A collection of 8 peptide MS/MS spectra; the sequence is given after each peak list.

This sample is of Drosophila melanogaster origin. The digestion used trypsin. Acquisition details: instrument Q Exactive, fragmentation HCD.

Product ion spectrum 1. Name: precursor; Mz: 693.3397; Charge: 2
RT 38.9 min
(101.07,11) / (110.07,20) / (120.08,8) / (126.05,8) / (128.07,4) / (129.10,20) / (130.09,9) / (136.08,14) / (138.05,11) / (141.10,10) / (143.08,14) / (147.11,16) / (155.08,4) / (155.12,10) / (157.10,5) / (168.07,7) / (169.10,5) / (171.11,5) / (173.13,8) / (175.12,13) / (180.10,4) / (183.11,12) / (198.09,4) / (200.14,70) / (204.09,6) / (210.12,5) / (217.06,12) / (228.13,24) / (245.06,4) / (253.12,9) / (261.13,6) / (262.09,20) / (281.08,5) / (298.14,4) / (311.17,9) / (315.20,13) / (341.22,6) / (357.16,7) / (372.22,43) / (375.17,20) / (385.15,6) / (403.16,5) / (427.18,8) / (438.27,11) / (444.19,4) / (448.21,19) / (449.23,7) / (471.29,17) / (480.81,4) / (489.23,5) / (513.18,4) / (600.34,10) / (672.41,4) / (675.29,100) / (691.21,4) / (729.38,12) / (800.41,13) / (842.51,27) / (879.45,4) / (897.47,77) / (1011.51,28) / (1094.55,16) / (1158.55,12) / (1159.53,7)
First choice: NIM[Oxidation]NPAEEVGPAK
Posterior probability: 99%
Backbone bonds with an ion: 10 of 12; Protein match: GM15303p (Polr1G, Q9V493); Organism: Drosophila melanogaster
Matched peaks:
(101.07,11) (?) / (110.07,20) (?) / (120.08,8) (?) / (126.05,8) (?) / (128.07,4) (?) / (129.10,20) (y1-H2O) / (130.09,9) (y1-NH3) / (136.08,14) (?) / (138.05,11) (?) / (141.10,10) (PA-CO internal) / (143.08,14) (?) / (147.11,16) (y1) / (155.08,4) (GP internal) / (155.12,10) (?) / (157.10,5) (VG internal) / (168.07,7) (?) / (169.10,5) (PA internal) / (171.11,5) (?) / (173.13,8) (?) / (175.12,13) (?) / (180.10,4) (?) / (183.11,12) (?) / (198.09,4) (?) / (200.14,70) (a2) / (204.09,6) (?) / (210.12,5) (b2-H2O) / (217.06,12) (?) / (228.13,24) (b2) / (245.06,4) (?) / (253.12,9) (?) / (261.13,6) (IM[Oxidation] internal) / (262.09,20) (M[Oxidation]N internal) / (281.08,5) (?) / (298.14,4) (PAE internal) / (311.17,9) (b3-CH4SO) / (315.20,13) (y3) / (341.22,6) (?) / (357.16,7) (b3-H2O) / (372.22,43) (y4) / (375.17,20) (b3) / (385.15,6) (?) / (403.16,5) (?) / (427.18,8) (PAEE internal) / (438.27,11) (?) / (444.19,4) (?) / (448.21,19) (?) / (449.23,7) (y9^2) / (471.29,17) (y5) / (480.81,4) (?) / (489.23,5) (?) / (513.18,4) (?) / (600.34,10) (y6) / (672.41,4) (?) / (675.29,100) (?) / (691.21,4) (?) / (729.38,12) (y7) / (800.41,13) (y8) / (842.51,27) (?) / (879.45,4) (y9-H2O) / (897.47,77) (y9) / (1011.51,28) (y10) / (1094.55,16) (y11-CH4SO) / (1158.55,12) (y11) / (1159.53,7) (?)

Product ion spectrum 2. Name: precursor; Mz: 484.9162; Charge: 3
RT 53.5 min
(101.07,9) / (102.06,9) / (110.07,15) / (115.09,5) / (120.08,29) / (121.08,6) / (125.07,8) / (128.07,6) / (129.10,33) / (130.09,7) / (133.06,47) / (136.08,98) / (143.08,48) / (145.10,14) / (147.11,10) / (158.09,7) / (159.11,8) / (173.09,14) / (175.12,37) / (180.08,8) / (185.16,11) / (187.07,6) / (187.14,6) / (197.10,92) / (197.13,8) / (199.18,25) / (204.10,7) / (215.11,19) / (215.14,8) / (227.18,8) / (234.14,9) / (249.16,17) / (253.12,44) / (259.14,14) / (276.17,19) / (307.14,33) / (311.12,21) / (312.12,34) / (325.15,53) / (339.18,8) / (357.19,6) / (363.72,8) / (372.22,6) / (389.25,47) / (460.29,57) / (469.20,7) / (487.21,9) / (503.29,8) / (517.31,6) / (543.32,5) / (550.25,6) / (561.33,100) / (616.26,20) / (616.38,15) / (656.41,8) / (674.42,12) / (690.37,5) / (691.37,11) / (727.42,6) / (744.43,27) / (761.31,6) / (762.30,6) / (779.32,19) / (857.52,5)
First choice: DNKEEYLTALTR
Posterior probability: 99%
Backbone bonds with an ion: 8 of 11
Matched peaks:
(101.07,9) (?) / (102.06,9) (E immonium) / (110.07,15) (?) / (115.09,5) (?) / (120.08,29) (?) / (121.08,6) (?) / (125.07,8) (?) / (128.07,6) (?) / (129.10,33) (?) / (130.09,7) (?) / (133.06,47) (?) / (136.08,98) (Y immonium) / (143.08,48) (?) / (145.10,14) (?) / (147.11,10) (?) / (158.09,7) (y1-NH3) / (159.11,8) (?) / (173.09,14) (?) / (175.12,37) (y1) / (180.08,8) (?) / (185.16,11) (?) / (187.07,6) (?) / (187.14,6) (?) / (197.10,92) (?) / (197.13,8) (?) / (199.18,25) (?) / (204.10,7) (?) / (215.11,19) (?) / (215.14,8) (?) / (227.18,8) (?) / (234.14,9) (?) / (249.16,17) (?) / (253.12,44) (?) / (259.14,14) (y2-NH3) / (276.17,19) (y2) / (307.14,33) (?) / (311.12,21) (?) / (312.12,34) (?) / (325.15,53) (?) / (339.18,8) (?) / (357.19,6) (?) / (363.72,8) (?) / (372.22,6) (y3-NH3) / (389.25,47) (y3) / (460.29,57) (y4) / (469.20,7) (b4-H2O) / (487.21,9) (b4) / (503.29,8) (?) / (517.31,6) (?) / (543.32,5) (y5-H2O) / (550.25,6) (KEEY internal) / (561.33,100) (y5) / (616.26,20) (b5) / (616.38,15) (?) / (656.41,8) (y6-H2O) / (674.42,12) (y6) / (690.37,5) (?) / (691.37,11) (?) / (727.42,6) (?) / (744.43,27) (?) / (761.31,6) (b6-H2O) / (762.30,6) (b6-NH3) / (779.32,19) (b6) / (857.52,5) (?)

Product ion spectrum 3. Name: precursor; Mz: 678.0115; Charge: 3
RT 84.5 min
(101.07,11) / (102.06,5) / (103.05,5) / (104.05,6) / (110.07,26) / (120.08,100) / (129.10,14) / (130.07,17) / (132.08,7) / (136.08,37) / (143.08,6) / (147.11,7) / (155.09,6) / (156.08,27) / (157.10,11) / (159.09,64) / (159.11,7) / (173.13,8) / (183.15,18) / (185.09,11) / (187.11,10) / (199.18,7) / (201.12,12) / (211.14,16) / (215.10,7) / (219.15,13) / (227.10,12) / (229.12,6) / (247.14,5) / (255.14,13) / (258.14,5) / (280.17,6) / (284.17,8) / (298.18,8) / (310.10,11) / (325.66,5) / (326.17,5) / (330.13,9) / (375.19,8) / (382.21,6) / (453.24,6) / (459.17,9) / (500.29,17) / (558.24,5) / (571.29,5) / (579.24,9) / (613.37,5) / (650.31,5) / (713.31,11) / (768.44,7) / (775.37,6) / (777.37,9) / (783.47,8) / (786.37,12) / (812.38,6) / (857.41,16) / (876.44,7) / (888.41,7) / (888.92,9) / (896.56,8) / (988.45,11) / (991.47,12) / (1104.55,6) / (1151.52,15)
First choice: SPISVAAAAIYMASQASEHK
Posterior probability: 99%
Backbone bonds with an ion: 9 of 19; Protein match: Transcription initiation factor IIB (TfIIB, P29052); Organism: Drosophila melanogaster
Matched peaks:
(101.07,11) (Q immonium) / (102.06,5) (E immonium) / (103.05,5) (?) / (104.05,6) (M immonium) / (110.07,26) (H immonium) / (120.08,100) (?) / (129.10,14) (y1-H2O) / (130.07,17) (?) / (132.08,7) (?) / (136.08,37) (Y immonium) / (143.08,6) (?) / (147.11,7) (y1) / (155.09,6) (?) / (156.08,27) (?) / (157.10,11) (a2) / (159.09,64) (?) / (159.11,7) (?) / (173.13,8) (?) / (183.15,18) (?) / (185.09,11) (b2) / (187.11,10) (?) / (199.18,7) (?) / (201.12,12) (?) / (211.14,16) (?) / (215.10,7) (?) / (219.15,13) (?) / (227.10,12) (?) / (229.12,6) (?) / (247.14,5) (?) / (255.14,13) (?) / (258.14,5) (SVA internal) / (280.17,6) (b3-H2O) / (284.17,8) (y2) / (298.18,8) (b3) / (310.10,11) (?) / (325.66,5) (?) / (326.17,5) (?) / (330.13,9) (?) / (375.19,8) (?) / (382.21,6) (?) / (453.24,6) (?) / (459.17,9) (?) / (500.29,17) (?) / (558.24,5) (?) / (571.29,5) (y5) / (579.24,9) (?) / (613.37,5) (?) / (650.31,5) (?) / (713.31,11) (?) / (768.44,7) (?) / (775.37,6) (?) / (777.37,9) (?) / (783.47,8) (?) / (786.37,12) (y7) / (812.38,6) (?) / (857.41,16) (y8) / (876.44,7) (?) / (888.41,7) (?) / (888.92,9) (?) / (896.56,8) (?) / (988.45,11) (y9) / (991.47,12) (?) / (1104.55,6) (?) / (1151.52,15) (y10)

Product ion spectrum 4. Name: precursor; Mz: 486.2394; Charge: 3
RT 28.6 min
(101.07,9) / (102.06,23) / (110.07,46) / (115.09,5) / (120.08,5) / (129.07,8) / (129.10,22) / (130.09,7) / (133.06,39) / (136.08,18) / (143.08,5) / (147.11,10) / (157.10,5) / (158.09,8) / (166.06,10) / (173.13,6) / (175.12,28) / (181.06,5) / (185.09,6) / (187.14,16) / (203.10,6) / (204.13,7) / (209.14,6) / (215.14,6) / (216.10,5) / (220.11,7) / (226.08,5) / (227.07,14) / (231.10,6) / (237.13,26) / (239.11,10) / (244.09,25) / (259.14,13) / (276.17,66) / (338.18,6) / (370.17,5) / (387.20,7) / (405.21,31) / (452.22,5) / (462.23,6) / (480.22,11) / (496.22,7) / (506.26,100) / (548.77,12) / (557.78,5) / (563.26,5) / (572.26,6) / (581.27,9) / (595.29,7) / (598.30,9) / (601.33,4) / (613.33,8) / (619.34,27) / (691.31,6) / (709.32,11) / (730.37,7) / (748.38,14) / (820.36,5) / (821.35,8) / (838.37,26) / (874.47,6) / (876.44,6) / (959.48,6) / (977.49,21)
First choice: DQVHTQELTETR
Posterior probability: 99%
Backbone bonds with an ion: 10 of 11; Protein match: Lamin-C (LamC, Q03427); Organism: Drosophila melanogaster
Matched peaks:
(101.07,9) (Q immonium) / (102.06,23) (E immonium) / (110.07,46) (H immonium) / (115.09,5) (?) / (120.08,5) (?) / (129.07,8) (?) / (129.10,22) (?) / (130.09,7) (?) / (133.06,39) (?) / (136.08,18) (?) / (143.08,5) (?) / (147.11,10) (?) / (157.10,5) (?) / (158.09,8) (y1-NH3) / (166.06,10) (?) / (173.13,6) (?) / (175.12,28) (y1) / (181.06,5) (?) / (185.09,6) (?) / (187.14,16) (LT-CO internal) / (203.10,6) (TE-CO internal) / (204.13,7) (?) / (209.14,6) (VH-CO internal) / (215.14,6) (LT internal) / (216.10,5) (a2) / (220.11,7) (?) / (226.08,5) (b2-H2O) / (227.07,14) (b2-NH3) / (231.10,6) (TE internal) / (237.13,26) (VH internal) / (239.11,10) (HT internal) / (244.09,25) (b2) / (259.14,13) (y2-NH3) / (276.17,66) (y2) / (338.18,6) (VHT internal) / (370.17,5) (?) / (387.20,7) (y3-H2O) / (405.21,31) (y3) / (452.22,5) (a4) / (462.23,6) (?) / (480.22,11) (b4) / (496.22,7) (HTQE internal) / (506.26,100) (y4) / (548.77,12) (y9-H2O^2) / (557.78,5) (y9^2) / (563.26,5) (b5-H2O) / (572.26,6) (?) / (581.27,9) (b5) / (595.29,7) (?) / (598.30,9) (y10-H2O^2) / (601.33,4) (y5-H2O) / (613.33,8) (?) / (619.34,27) (y5) / (691.31,6) (b6-H2O) / (709.32,11) (b6) / (730.37,7) (y6-H2O) / (748.38,14) (y6) / (820.36,5) (b7-H2O) / (821.35,8) (b7-NH3) / (838.37,26) (b7) / (874.47,6) (?) / (876.44,6) (y7) / (959.48,6) (y8-H2O) / (977.49,21) (y8)

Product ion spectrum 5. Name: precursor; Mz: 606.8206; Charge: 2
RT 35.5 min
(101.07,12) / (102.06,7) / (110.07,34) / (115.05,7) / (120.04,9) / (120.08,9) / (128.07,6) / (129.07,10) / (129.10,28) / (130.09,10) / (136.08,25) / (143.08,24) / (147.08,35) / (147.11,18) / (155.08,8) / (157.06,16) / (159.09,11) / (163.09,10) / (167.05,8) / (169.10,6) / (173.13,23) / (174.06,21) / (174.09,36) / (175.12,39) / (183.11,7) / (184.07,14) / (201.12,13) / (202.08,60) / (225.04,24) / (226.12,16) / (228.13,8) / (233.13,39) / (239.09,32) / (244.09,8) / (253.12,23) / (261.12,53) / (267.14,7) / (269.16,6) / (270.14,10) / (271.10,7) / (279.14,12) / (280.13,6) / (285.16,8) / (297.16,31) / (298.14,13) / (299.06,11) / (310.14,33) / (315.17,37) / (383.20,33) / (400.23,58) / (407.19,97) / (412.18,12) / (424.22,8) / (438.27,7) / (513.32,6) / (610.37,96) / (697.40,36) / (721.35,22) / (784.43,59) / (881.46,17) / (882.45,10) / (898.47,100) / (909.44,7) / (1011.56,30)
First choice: NSLNSSPLPQR
Posterior probability: 99%
Backbone bonds with an ion: 8 of 10; Protein match: Protein no-on-transient A (nonA-l, Q7JPC7); Organism: Drosophila melanogaster
Matched peaks:
(101.07,12) (Q immonium) / (102.06,7) (?) / (110.07,34) (?) / (115.05,7) (?) / (120.04,9) (?) / (120.08,9) (?) / (128.07,6) (?) / (129.07,10) (?) / (129.10,28) (?) / (130.09,10) (?) / (136.08,25) (?) / (143.08,24) (?) / (147.08,35) (?) / (147.11,18) (?) / (155.08,8) (?) / (157.06,16) (?) / (159.09,11) (?) / (163.09,10) (?) / (167.05,8) (?) / (169.10,6) (?) / (173.13,23) (SL-CO internal) / (174.06,21) (?) / (174.09,36) (a2) / (175.12,39) (y1) / (183.11,7) (SL-H2O internal) / (184.07,14) (b2-H2O) / (201.12,13) (SL internal) / (202.08,60) (b2) / (225.04,24) (?) / (226.12,16) (PQ internal) / (228.13,8) (LN internal) / (233.13,39) (?) / (239.09,32) (?) / (244.09,8) (?) / (253.12,23) (?) / (261.12,53) (?) / (267.14,7) (?) / (269.16,6) (?) / (270.14,10) (?) / (271.10,7) (?) / (279.14,12) (?) / (280.13,6) (?) / (285.16,8) (?) / (297.16,31) (b3-H2O) / (298.14,13) (b3-NH3) / (299.06,11) (?) / (310.14,33) (?) / (315.17,37) (b3) / (383.20,33) (y3-NH3) / (400.23,58) (y3) / (407.19,97) (?) / (412.18,12) (b4-NH3) / (424.22,8) (?) / (438.27,7) (?) / (513.32,6) (y4) / (610.37,96) (y5) / (697.40,36) (y6) / (721.35,22) (?) / (784.43,59) (y7) / (881.46,17) (?) / (882.45,10) (?) / (898.47,100) (y8) / (909.44,7) (?) / (1011.56,30) (y9)

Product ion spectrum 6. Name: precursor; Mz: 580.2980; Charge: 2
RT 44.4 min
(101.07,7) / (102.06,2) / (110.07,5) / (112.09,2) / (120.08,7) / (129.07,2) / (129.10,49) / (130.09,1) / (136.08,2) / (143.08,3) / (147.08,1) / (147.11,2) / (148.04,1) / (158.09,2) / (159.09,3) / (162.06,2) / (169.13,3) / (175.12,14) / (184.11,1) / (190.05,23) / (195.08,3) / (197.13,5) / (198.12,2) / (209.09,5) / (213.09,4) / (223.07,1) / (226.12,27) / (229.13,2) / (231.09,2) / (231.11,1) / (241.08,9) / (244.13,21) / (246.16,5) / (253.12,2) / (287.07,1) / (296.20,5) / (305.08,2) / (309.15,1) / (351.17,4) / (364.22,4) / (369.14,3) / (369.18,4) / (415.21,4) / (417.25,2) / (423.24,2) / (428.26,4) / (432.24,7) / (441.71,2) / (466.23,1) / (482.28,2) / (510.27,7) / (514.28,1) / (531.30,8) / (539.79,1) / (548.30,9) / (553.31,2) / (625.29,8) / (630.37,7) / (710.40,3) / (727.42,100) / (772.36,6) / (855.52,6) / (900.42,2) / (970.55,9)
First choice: [Acetyl]-M[Oxidation]DKPVVWAR
Posterior probability: 99%
Backbone bonds with an ion: 8 of 8; Protein match: Small ribosomal subunit protein eS28 (RpS28b, Q9W334); Organism: Drosophila melanogaster
Matched peaks:
(101.07,7) (?) / (102.06,2) (?) / (110.07,5) (?) / (112.09,2) (R-NH3 immonium) / (120.08,7) (?) / (129.07,2) (?) / (129.10,49) (?) / (130.09,1) (?) / (136.08,2) (?) / (143.08,3) (?) / (147.08,1) (?) / (147.11,2) (?) / (148.04,1) (?) / (158.09,2) (y1-NH3) / (159.09,3) (W immonium) / (162.06,2) (a1) / (169.13,3) (PV-CO internal) / (175.12,14) (y1) / (184.11,1) (?) / (190.05,23) (b1) / (195.08,3) (?) / (197.13,5) (PV internal) / (198.12,2) (?) / (209.09,5) (?) / (213.09,4) (?) / (223.07,1) (?) / (226.12,27) (?) / (229.13,2) (y2-NH3) / (231.09,2) (?) / (231.11,1) (?) / (241.08,9) (b2-CH4SO) / (244.13,21) (DK internal) / (246.16,5) (y2) / (253.12,2) (?) / (287.07,1) (b2-H2O) / (296.20,5) (PVV internal) / (305.08,2) (b2) / (309.15,1) (?) / (351.17,4) (?) / (364.22,4) (y6^2) / (369.14,3) (?) / (369.18,4) (b3-CH4SO) / (415.21,4) (y3-NH3) / (417.25,2) (?) / (423.24,2) (?) / (428.26,4) (y7^2) / (432.24,7) (y3) / (441.71,2) (?) / (466.23,1) (b4-CH4SO) / (482.28,2) (PVVW internal) / (510.27,7) (?) / (514.28,1) (y4-NH3) / (531.30,8) (y4) / (539.79,1) (?) / (548.30,9) (precursor-CH4SO^2) / (553.31,2) (PVVWA internal) / (625.29,8) (?) / (630.37,7) (y5) / (710.40,3) (y6-NH3) / (727.42,100) (y6) / (772.36,6) (?) / (855.52,6) (y7) / (900.42,2) (?) / (970.55,9) (y8)

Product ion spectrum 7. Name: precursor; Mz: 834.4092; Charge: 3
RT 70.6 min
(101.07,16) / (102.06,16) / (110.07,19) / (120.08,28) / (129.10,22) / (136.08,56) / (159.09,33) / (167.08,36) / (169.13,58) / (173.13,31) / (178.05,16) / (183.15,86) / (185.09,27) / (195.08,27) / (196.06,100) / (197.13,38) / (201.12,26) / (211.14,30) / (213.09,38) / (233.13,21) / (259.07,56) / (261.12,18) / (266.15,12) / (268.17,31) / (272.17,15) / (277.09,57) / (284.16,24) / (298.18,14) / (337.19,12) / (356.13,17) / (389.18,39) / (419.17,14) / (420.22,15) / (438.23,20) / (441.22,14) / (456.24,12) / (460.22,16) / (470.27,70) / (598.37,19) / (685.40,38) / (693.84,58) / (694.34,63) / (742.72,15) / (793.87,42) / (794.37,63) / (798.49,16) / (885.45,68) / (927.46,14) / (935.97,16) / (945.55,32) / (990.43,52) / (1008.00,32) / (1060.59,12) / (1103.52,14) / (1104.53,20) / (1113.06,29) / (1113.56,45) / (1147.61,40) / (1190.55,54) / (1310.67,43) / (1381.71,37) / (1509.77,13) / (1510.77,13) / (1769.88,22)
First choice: EM[Oxidation]PLGSTPYQAYSDFLSKPTPR
Posterior probability: 99%
Backbone bonds with an ion: 14 of 21; Protein match: Small ribosomal subunit protein uS5 (RpS2, P31009); Organism: Drosophila melanogaster
Matched peaks:
(101.07,16) (Q immonium) / (102.06,16) (a1) / (110.07,19) (?) / (120.08,28) (F immonium) / (129.10,22) (?) / (136.08,56) (Y immonium) / (159.09,33) (?) / (167.08,36) (?) / (169.13,58) (?) / (173.13,31) (?) / (178.05,16) (?) / (183.15,86) (?) / (185.09,27) (?) / (195.08,27) (?) / (196.06,100) (?) / (197.13,38) (?) / (201.12,26) (?) / (211.14,30) (?) / (213.09,38) (b2-CH4SO) / (233.13,21) (?) / (259.07,56) (b2-H2O) / (261.12,18) (?) / (266.15,12) (?) / (268.17,31) (PLG internal) / (272.17,15) (y2) / (277.09,57) (b2) / (284.16,24) (?) / (298.18,14) (?) / (337.19,12) (?) / (356.13,17) (b3-H2O) / (389.18,39) (PYQ internal) / (419.17,14) (?) / (420.22,15) (?) / (438.23,20) (?) / (441.22,14) (?) / (456.24,12) (PLGST internal) / (460.22,16) (PYQA internal) / (470.27,70) (y4) / (598.37,19) (y5) / (685.40,38) (y6) / (693.84,58) (?) / (694.34,63) (?) / (742.72,15) (?) / (793.87,42) (?) / (794.37,63) (?) / (798.49,16) (y7) / (885.45,68) (y15^2) / (927.46,14) (y16-NH3^2) / (935.97,16) (y16^2) / (945.55,32) (y8) / (990.43,52) (?) / (1008.00,32) (y18^2) / (1060.59,12) (?) / (1103.52,14) (?) / (1104.53,20) (?) / (1113.06,29) (y20^2) / (1113.56,45) (y20^2 M+1) / (1147.61,40) (y10) / (1190.55,54) (?) / (1310.67,43) (y11) / (1381.71,37) (y12) / (1509.77,13) (y13) / (1510.77,13) (y13 M+1) / (1769.88,22) (y15)

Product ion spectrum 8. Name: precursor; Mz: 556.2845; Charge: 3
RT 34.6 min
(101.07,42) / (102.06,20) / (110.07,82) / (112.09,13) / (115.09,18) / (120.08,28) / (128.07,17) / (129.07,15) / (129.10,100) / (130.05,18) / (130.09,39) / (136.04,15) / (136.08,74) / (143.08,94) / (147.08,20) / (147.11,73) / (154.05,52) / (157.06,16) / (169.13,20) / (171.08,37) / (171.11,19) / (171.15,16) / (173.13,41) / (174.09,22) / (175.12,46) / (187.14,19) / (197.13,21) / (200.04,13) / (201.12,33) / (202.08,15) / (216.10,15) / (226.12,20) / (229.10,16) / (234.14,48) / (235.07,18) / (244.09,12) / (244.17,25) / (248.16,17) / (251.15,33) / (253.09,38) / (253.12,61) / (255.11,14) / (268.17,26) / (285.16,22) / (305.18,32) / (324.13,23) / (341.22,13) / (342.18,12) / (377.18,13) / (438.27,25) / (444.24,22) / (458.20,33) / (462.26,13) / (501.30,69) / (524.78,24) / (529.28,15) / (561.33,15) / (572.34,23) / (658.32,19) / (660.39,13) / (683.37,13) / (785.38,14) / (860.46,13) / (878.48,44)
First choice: NSLLHGETDQAPVASK
Posterior probability: 90%
Backbone bonds with an ion: 6 of 15; Protein match: LD34181p (SA1, Q9VM62); Organism: Drosophila melanogaster
Matched peaks:
(101.07,42) (Q immonium) / (102.06,20) (E immonium) / (110.07,82) (H immonium) / (112.09,13) (?) / (115.09,18) (?) / (120.08,28) (?) / (128.07,17) (?) / (129.07,15) (?) / (129.10,100) (y1-H2O) / (130.05,18) (?) / (130.09,39) (y1-NH3) / (136.04,15) (?) / (136.08,74) (?) / (143.08,94) (?) / (147.08,20) (?) / (147.11,73) (y1) / (154.05,52) (?) / (157.06,16) (?) / (169.13,20) (?) / (171.08,37) (?) / (171.11,19) (?) / (171.15,16) (?) / (173.13,41) (?) / (174.09,22) (a2) / (175.12,46) (?) / (187.14,19) (?) / (197.13,21) (?) / (200.04,13) (?) / (201.12,33) (?) / (202.08,15) (b2) / (216.10,15) (?) / (226.12,20) (?) / (229.10,16) (?) / (234.14,48) (y2) / (235.07,18) (?) / (244.09,12) (?) / (244.17,25) (?) / (248.16,17) (?) / (251.15,33) (y5^2) / (253.09,38) (?) / (253.12,61) (?) / (255.11,14) (?) / (268.17,26) (APV internal) / (285.16,22) (?) / (305.18,32) (y3) / (324.13,23) (HGE internal) / (341.22,13) (?) / (342.18,12) (?) / (377.18,13) (?) / (438.27,25) (?) / (444.24,22) (?) / (458.20,33) (?) / (462.26,13) (?) / (501.30,69) (y5) / (524.78,24) (?) / (529.28,15) (?) / (561.33,15) (?) / (572.34,23) (y6) / (658.32,19) (?) / (660.39,13) (?) / (683.37,13) (y7-NH3) / (785.38,14) (?) / (860.46,13) (?) / (878.48,44) (?)